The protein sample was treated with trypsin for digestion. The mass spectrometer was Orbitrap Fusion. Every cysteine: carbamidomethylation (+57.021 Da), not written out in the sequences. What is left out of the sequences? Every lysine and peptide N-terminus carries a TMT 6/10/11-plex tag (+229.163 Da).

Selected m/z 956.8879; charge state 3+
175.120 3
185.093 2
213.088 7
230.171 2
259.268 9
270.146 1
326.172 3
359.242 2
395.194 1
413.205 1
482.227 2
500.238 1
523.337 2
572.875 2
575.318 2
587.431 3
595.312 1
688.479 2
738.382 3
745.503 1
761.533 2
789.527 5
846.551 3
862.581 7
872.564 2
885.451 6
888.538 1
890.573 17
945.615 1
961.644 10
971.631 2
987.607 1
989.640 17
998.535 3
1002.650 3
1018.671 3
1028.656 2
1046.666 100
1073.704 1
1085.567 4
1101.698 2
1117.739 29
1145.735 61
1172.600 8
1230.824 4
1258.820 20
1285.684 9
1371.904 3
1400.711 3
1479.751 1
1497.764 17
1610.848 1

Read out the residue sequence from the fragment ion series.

Neutral mass 2867.642 Da (precursor m/z 956.8879, 3+).

The y-ion series, read from the C-terminus, with a start of 19.018 (water plus a proton):
y1 175.120: +156.102 = R
y3 359.242: +184.122 = a gap that may be A + L/I (this step gives no order)
y5 575.318: +216.076 = a gap that may be D + T, or E + S (this step gives no order)
y6 738.382: +163.064 = Y
y7 885.451: +147.069 = F
y8 998.535: +113.084 = L/I
y9 1085.567: +87.032 = S
y10 1172.600: +87.033 = S
y11 1285.684: +113.084 = L/I
y12 1400.711: +115.027 = D
y13 1497.764: +97.053 = P
y14 1610.848: +113.084 = L/I
Step from the final y ion to the whole peptide (MH+): 1257.80 = a gap, left open

b series, read from the N-terminus, starting from a proton (1.007):
b1 587.431: +586.424 = K(+229.16) with the terminal +229.16
b2 688.479: +101.048 = T
b3 789.527: +101.048 = T
b4 890.573: +101.046 = T
b5 989.640: +99.067 = V
b6 1046.666: +57.026 = G
b7 1145.735: +99.069 = V
b8 1258.820: +113.085 = L/I
b9 1371.904: +113.084 = L/I

Result: KTTTVGVLLPDLSSLFY<gap 216.076><gap 184.122>R, incomplete where a mass is shown. L = Leu or Ile.

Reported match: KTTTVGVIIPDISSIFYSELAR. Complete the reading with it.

SE accounts for the 216.076 gap (calc. 216.075).
LA accounts for the 184.122 gap (calc. 184.121).
Calculated mass 2867.641 Da; observed 2867.642 Da.

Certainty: 99%
Peak labels:
175.120: y(1)
185.093: int PD-CO
213.088: int PD
230.171: cleaved tag
326.172: int IPD
359.242: y(3)
413.205: int PDIS
500.238: int PDISS
575.318: y(5)
587.431: b(1)
688.479: b(2)
738.382: y(6)
761.533: a(3)
789.527: b(3)
862.581: a(4)
872.564: b(4)-H2O
885.451: y(7)
890.573: b(4)
961.644: a(5)
971.631: b(5)-H2O
989.640: b(5)
998.535: y(8)
1018.671: a(6)
1028.656: b(6)-H2O
1046.666: b(6)
1085.567: y(9)
1117.739: a(7)
1145.735: b(7)
1172.600: y(10)
1230.824: a(8)
1258.820: b(8)
1285.684: y(11)
1371.904: b(9)
1400.711: y(12)
1479.751: y(13)-H2O
1497.764: y(13)
1610.848: y(14)